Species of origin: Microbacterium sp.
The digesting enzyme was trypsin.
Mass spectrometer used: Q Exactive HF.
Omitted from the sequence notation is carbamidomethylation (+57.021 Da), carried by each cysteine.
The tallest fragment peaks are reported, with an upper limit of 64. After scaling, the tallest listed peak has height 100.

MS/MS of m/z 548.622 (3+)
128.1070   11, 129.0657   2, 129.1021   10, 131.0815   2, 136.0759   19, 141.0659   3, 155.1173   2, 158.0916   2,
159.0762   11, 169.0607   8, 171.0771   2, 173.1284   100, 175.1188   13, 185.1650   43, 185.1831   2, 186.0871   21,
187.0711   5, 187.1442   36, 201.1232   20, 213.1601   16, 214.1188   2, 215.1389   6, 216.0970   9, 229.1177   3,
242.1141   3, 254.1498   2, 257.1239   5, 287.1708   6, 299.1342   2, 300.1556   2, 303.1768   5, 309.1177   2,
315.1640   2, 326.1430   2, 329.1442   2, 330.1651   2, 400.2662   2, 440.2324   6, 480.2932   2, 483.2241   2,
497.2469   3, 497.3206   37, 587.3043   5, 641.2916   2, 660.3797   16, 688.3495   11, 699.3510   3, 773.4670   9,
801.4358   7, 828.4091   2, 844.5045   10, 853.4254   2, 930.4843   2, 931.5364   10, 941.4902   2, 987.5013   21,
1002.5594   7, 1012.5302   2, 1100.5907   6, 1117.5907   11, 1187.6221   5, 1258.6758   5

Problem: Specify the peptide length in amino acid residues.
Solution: 15 residues in total.

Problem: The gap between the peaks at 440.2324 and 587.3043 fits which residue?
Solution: Here the gap is 147.0719, a match for phenylalanine (F) with its residue mass of 147.0684.

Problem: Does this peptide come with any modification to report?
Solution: No, none.

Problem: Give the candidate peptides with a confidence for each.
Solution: TVGQASLGELTFHQR
Confidence: 0.99
Runners-up: n/a

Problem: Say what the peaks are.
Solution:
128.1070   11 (none), 129.0657   2 (none), 129.1021   10 (none), 131.0815   2 (none), 136.0759   19 (none), 141.0659   3 (none), 155.1173   2 (none), 158.0916   2 (y1-NH3),
159.0762   11 (none), 169.0607   8 (none), 171.0771   2 (none), 173.1284   100 (a2), 175.1188   13 (y1), 185.1650   43 (none), 185.1831   2 (none), 186.0871   21 (none),
187.0711   5 (none), 187.1442   36 (none), 201.1232   20 (b2), 213.1601   16 (none), 214.1188   2 (none), 215.1389   6 (none), 216.0970   9 (none), 229.1177   3 (none),
242.1141   3 (none), 254.1498   2 (none), 257.1239   5 (int GQA), 287.1708   6 (none), 299.1342   2 (none), 300.1556   2 (int LGE), 303.1768   5 (y2), 309.1177   2 (none),
315.1640   2 (none), 326.1430   2 (none), 329.1442   2 (none), 330.1651   2 (none), 400.2662   2 (none), 440.2324   6 (y3), 480.2932   2 (none), 483.2241   2 (none),
497.2469   3 (none), 497.3206   37 (none), 587.3043   5 (y4), 641.2916   2 (none), 660.3797   16 (none), 688.3495   11 (y5), 699.3510   3 (none), 773.4670   9 (none),
801.4358   7 (y6), 828.4091   2 (none), 844.5045   10 (none), 853.4254   2 (none), 930.4843   2 (y7), 931.5364   10 (none), 941.4902   2 (none), 987.5013   21 (y8),
1002.5594   7 (none), 1012.5302   2 (none), 1100.5907   6 (y9), 1117.5907   11 (none), 1187.6221   5 (y10), 1258.6758   5 (none)
Probable co-eluting peptide: VLTGGVDASALYPPKR, 3+, precursor 548.64. Ions: 213.1601 = b2, 400.2662 = y3, 497.3206 = y4, 660.3797 = y5, 773.4670 = y6, 844.5045 = y7, 931.5364 = y8